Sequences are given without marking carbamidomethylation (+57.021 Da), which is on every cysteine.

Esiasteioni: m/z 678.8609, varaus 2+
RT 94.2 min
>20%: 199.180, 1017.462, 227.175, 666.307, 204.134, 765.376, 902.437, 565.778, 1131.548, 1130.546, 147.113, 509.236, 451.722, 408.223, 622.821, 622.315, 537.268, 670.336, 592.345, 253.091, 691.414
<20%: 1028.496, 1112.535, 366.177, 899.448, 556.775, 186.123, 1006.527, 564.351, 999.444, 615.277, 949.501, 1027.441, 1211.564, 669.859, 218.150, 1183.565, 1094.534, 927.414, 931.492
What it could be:
1. LLIDHVEEGFGK | 99%
Explained intensity: 88%
Cleavages seen: 11 of 11
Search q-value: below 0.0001
Protein's organism: Bdellovibrio bacteriovorus
Observed mass: 1355.707 Da
Order not shown by the fragments: none
Explained peaks:
- y1, 147.113
- y2-H2O, 186.123
- a2, 199.180
- y2, 204.134
- b2, 227.175
- internal DH, 253.091
- internal IDH, 366.177
- y4, 408.223
- y8^2+, 451.722
- y9^2+, 509.236
- y5, 537.268
- y10-H2O^2+, 556.775
- a5, 564.351
- y10^2+, 565.778
- b5, 592.345
- y11^2+, 622.315
- y11^2+ 13C, 622.821
- y6, 666.307
- parent-H2O^2+, 669.859
- b6, 691.414
- y7, 765.376
- y8, 902.437
- b8-H2O, 931.492
- b8, 949.501
- y9-H2O, 999.444
- b9, 1006.527
- y9, 1017.462
- y10-H2O, 1112.535
- y10, 1130.546
- y10 13C, 1131.548

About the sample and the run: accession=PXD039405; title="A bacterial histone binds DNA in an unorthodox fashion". Conditions of this sample: organism: Bdellovibrio bacteriovorus; material: cells; extract: whole cell extract; method: Q Exactive, HCD, 120 min gradient. Digestion: trypsin. The spectra were recorded with HCD fragmentation.